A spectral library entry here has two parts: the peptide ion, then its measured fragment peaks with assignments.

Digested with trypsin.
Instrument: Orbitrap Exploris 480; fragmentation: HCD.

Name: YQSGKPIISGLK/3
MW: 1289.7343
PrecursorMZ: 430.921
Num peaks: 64
101.0717 31 imm(Q)
119.0500 35
120.0812 24
127.0511 25
129.1028 509 y1-H2O
130.0874 67 y1-NH3
136.0763 999 imm(Y)
143.1185 21
147.0451 83
147.1136 115 y1
175.1197 74
181.0979 171
183.1500 99
186.1249 96
187.1459 36
195.0882 21
211.1452 80
216.0991 23
233.1292 84
249.1617 42
260.1988 28 y2
261.1242 74
273.1589 34 internal SGK
274.1904 53
275.1039 33 b2-NH3
292.1311 77 b2
292.1670 47
292.6659 79
300.7160 34
303.2160 17
340.2335 19
345.2305 17
349.2415 638
364.2425 42 y7++
370.5640 17
404.2521 99 y4
416.2986 55
422.2632 40
468.2824 37 internal PIISG
483.2884 37
486.2724 32
487.2633 17
487.3391 221
496.7750 21
499.7994 17
500.3152 115 y10++
517.3370 106 y5
546.8307 30
547.3160 19
553.3749 19
555.3427 83 y11-H2O++
555.8339 187 y11-NH3++
581.3716 19 internal PIISGL
583.3168 63
584.3224 79
588.3762 29
589.3775 40
600.4224 343
630.4250 38 y6
645.3535 18
688.4418 24
697.4755 188
727.4736 432 y7
936.5571 17
Match probability: 0.99

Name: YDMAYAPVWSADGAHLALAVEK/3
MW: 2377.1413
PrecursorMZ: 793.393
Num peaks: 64
104.0535 417 imm(M)
129.1032 106 y1-H2O
136.0765 881 imm(Y)
147.1143 114 y1
159.0927 142 imm(W)
169.0987 88 internal AP
169.1343 264 internal PV-CO
175.0917 58 internal MA-CO
197.1298 247 internal PV
203.0862 101 internal MA
207.1141 134 internal AY-CO
233.0947 101
235.1088 143 internal AY
247.0762 68 internal DM
251.1040 231 a2
258.1469 143 y2-H2O
268.1693 97 internal APV
276.1563 212 y2
279.0989 756 b2
318.1147 186 internal DMA
350.1374 112
366.1501 206 internal MAY
375.2279 113 y3
383.2112 166 internal PVW
410.1404 359 b3
436.1562 63
437.1874 77 internal MAYA
446.2629 160 y4
453.1835 75 a4
470.2432 79 internal PVWS
481.1770 264 b4
513.1992 58
552.2112 130
555.3040 58
559.3478 133 y5
616.2467 71
630.3842 119 y6
641.3481 105 y13++
645.3413 176
656.3091 84 internal PVWSAD
725.8738 75 y14-NH3++
734.3879 470 y14++
743.4709 112 y7
783.9235 113 y15++
784.4271 129 y15++ 13C
823.4451 86 y16-H2O++
832.4495 999 y16++
832.6407 59
867.9694 356 y17++
880.5317 165 y8
949.4984 117 y18++
949.9973 155 y18++ 13C
985.5323 62
1008.5905 255 y10
1105.5675 77
1123.6127 232 y11
1194.6515 196 y12
1196.6399 62
1219.6439 61
1281.6873 434 y13
1289.6754 93
1290.6600 69
1467.7767 296 y14
1663.8959 91 y16
Match probability: 0.99